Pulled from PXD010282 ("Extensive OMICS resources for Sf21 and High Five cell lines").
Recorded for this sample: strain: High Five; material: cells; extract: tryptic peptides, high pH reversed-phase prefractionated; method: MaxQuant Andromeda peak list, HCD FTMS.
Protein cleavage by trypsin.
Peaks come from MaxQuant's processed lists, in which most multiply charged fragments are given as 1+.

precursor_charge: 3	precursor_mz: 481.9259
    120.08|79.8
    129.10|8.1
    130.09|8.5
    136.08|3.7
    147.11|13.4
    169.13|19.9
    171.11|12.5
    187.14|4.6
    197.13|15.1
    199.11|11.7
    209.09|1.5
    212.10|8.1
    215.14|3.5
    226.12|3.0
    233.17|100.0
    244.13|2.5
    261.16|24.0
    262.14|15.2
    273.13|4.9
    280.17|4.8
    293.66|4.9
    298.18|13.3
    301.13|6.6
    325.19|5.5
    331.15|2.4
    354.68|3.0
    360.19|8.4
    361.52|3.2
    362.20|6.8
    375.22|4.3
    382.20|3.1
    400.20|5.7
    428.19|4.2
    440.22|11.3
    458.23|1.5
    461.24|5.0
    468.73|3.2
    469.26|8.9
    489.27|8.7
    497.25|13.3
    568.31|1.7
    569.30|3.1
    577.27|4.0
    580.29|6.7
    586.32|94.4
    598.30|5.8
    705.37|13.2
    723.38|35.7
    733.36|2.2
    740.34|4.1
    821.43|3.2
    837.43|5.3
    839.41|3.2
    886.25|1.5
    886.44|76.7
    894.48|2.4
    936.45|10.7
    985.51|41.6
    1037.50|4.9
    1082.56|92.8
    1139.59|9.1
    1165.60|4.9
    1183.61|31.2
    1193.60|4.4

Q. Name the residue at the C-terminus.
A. K = lysine.

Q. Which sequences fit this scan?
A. {"FITPVYHPNIDK": 0.99}

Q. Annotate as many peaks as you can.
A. 120.08 [Imm-F] | 129.10 [y(1)-H2O] | 130.09 [y(1)-NH3] | 136.08 [Imm-Y] | 147.11 [y(1)] | 169.13 [PV-CO internal] | 171.11 [TP-CO internal] | 187.14 [IT-CO internal] | 197.13 [PV internal] | 199.11 [TP internal] | 212.10 [PN internal] | 215.14 [IT internal] | 233.17 [a(2)] | 244.13 [y(2)-H2O] | 261.16 [b(2)] | 262.14 [y(2)] | 273.13 [YH-CO internal] | 280.17 [TPV-H2O internal] | 293.66 [y(5)^2] | 298.18 [TPV internal] | 301.13 [YH internal] | 325.19 [PNI internal] | 360.19 [PVY internal] | 361.52 [y(9)^3] | 375.22 [y(3)] | 400.20 [VYH internal] | 440.22 [PNID internal] | 461.24 [TPVY internal] | 469.26 [b(8)-H2O^2] | 489.27 [y(4)] | 497.25 [PVYH internal] | 568.31 [y(5)-H2O] | 586.32 [y(5)] | 705.37 [y(6)-H2O] | 723.38 [y(6)] | 886.44 [y(7)] | 985.51 [y(8)] | 1082.56 [y(9)] | 1165.60 [b(10)-NH3] | 1183.61 [y(10)]